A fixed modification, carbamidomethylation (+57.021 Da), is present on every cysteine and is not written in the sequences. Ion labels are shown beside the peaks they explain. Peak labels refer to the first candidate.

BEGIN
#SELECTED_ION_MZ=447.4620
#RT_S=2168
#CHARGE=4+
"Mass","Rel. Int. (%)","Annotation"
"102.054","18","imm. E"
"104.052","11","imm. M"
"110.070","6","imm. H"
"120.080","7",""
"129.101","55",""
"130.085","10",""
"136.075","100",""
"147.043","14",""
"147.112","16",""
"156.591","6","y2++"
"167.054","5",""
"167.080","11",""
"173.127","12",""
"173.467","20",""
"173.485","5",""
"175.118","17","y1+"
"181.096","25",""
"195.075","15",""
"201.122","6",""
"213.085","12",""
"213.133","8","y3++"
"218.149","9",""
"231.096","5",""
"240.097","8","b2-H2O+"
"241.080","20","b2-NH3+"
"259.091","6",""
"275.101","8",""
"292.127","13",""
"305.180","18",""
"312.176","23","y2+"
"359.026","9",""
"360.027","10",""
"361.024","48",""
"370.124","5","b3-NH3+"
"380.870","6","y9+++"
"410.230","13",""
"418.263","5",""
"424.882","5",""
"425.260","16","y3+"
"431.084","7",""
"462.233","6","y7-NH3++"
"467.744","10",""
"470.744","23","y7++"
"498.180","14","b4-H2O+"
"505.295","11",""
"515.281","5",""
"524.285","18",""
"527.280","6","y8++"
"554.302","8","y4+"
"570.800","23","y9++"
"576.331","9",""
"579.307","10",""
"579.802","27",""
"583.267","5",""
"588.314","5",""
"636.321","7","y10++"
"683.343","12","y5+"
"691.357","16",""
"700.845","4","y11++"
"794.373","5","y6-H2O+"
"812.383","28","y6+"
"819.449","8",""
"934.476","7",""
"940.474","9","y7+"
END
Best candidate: QEEEMSLKEEELHR, near certain, 99%
Formula: C73H119N21O29S
Monoisotopic mass: 1785.8203 Da
Mass error: -0.8 ppm
Bonds covered: 11 of 13
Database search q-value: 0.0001
Source protein: Myosin-11-like isoform X1 (ROHU_015601, A0A498NNZ3)
Species: Labeo rohita
Observed mass: 1785.819 Da

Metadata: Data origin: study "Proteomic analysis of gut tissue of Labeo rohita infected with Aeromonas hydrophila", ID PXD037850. The material is from Labeo rohita. Experimental condition: material: intestine tissue; treatment: vehicle (PBS injection); time: 48 hours post infection. The protease used was trypsin. MS2 spectra: HCD, acquired on Orbitrap Fusion.